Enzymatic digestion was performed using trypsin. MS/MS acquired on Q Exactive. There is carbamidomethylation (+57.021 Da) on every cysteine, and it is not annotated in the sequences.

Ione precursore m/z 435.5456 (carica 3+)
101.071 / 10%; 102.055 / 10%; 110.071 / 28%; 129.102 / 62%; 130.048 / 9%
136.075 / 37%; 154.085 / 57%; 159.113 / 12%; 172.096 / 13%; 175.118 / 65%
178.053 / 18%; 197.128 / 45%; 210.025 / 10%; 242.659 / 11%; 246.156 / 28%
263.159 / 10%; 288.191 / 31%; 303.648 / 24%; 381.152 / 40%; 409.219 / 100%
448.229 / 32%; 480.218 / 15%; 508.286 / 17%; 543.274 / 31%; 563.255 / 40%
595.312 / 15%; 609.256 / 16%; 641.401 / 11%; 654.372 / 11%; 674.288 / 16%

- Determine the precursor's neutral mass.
  1303.615 Da, where the mass equals 3 times (m/z − 1.00728).

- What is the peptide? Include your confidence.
  DQHVETSVYAR
Estimated probability: 99%

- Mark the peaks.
  409.219 = y3 | 175.118 = y1 | 381.152 = b3 | 136.075 = Imm-Y | 110.071 = Imm-H | 246.156 = y2 | 508.286 = y4 | 609.256 = b5 | 595.312 = y5 | 480.218 = b4 | 102.055 = Imm-E | 101.071 = Imm-Q

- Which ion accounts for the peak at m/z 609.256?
  m/z 609.256 is labelled b5, which refers to the first 5 residues (DQHVE), charge 1+.